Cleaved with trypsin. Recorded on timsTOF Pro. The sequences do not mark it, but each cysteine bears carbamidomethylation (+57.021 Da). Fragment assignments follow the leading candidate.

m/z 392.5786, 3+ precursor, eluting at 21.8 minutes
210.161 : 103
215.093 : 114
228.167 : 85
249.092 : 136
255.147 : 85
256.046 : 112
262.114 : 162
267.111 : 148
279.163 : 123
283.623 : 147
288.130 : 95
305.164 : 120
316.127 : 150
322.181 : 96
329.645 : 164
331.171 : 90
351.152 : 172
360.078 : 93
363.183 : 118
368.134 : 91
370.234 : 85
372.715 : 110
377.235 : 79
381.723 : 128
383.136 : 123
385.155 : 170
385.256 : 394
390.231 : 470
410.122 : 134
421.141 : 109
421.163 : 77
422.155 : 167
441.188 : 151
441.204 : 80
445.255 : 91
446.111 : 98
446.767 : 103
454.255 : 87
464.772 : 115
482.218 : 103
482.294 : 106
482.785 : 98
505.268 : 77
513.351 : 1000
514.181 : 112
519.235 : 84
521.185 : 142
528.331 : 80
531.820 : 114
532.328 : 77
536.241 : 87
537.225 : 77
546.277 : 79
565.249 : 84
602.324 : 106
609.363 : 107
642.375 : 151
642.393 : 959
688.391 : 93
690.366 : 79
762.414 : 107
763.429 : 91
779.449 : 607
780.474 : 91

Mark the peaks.
- 385.256: y3
- 513.351: y4
- 642.393: y5
- 779.449: y6
- 390.231: y6²⁺
- 446.767: y7²⁺
- 482.294: y8²⁺
- 531.820: y9²⁺
- 762.414: y6-NH3
- 381.723: y6-NH3²⁺
- 267.111: internal-HE

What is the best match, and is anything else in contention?
LVAIHEKPLR [very high]

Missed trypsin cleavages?
No missed cleavages.

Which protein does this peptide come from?
RNA polymerase sigma factor (CCNA_01718, A0A0H3C8T2), residues 20 to 29.

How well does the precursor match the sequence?
The calculated value is m/z 392.5802, and the resulting error is -4.0 ppm.

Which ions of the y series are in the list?
y3, y4, y5, y6, y7, y8 and y9.